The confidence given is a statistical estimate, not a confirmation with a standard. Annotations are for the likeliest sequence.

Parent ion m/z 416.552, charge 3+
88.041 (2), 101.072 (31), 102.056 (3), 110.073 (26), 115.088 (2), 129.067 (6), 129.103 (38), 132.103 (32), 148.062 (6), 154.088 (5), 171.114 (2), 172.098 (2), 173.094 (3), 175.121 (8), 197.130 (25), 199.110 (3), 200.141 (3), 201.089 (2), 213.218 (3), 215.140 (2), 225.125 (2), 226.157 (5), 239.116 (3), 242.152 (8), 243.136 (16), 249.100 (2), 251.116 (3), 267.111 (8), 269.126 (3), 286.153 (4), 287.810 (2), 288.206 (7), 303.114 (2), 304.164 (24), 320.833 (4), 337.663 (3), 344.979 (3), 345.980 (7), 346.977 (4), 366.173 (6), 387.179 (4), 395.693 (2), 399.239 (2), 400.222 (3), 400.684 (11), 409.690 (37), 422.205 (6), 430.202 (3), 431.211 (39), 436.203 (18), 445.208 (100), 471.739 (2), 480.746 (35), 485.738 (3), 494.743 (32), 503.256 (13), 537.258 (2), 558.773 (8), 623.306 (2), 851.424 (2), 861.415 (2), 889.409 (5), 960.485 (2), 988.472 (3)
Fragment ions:
| m/z | ion |
|---|---|
| 445.208 | b8++ |
| 409.690 | b7++ |
| 132.103 | y1 |
| 494.743 | b9++ |
| 101.072 | immonium Q |
| 110.073 | immonium H |
| 436.203 | b8-H2O++ |
| 243.136 | y2-NH3 |
| 400.684 | b7-H2O++ |
| 267.111 | b2 |
| 242.152 | y2-H2O |
| 558.773 | b10++ |
| 366.173 | b6++ |
| 889.409 | b8 |
| 337.663 | b5++ |
| 239.116 | a2 |
| 485.738 | b9-H2O++ |
| 102.056 | immonium E |
| 988.472 | b9 |
| 960.485 | a9 |
| 249.100 | b2-H2O |
| 171.114 | int AV |
| 861.415 | a8 |
| 537.258 | b4 |
Top candidate: HENRHGSAVQI
Match confidence: 0.99
Elemental formula: C51H82N20O17 | Calculated monoisotopic mass: 1246.6167 Da | Cleavages seen: 8 of 10 | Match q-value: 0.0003 | Species: Homo sapiens | Observed mass: 1246.634 Da

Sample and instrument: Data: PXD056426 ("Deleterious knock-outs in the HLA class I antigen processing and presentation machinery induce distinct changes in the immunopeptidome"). Organism of origin: Homo sapiens. Sample details: strain: HAP1; material: cultured cells; extract: HLA class I immunopeptides (W6/32 immunoprecipitation). Was there a digestion step? No, the peptides were measured without protease treatment. MS instrument: Q Exactive HF | fragmentation: HCD.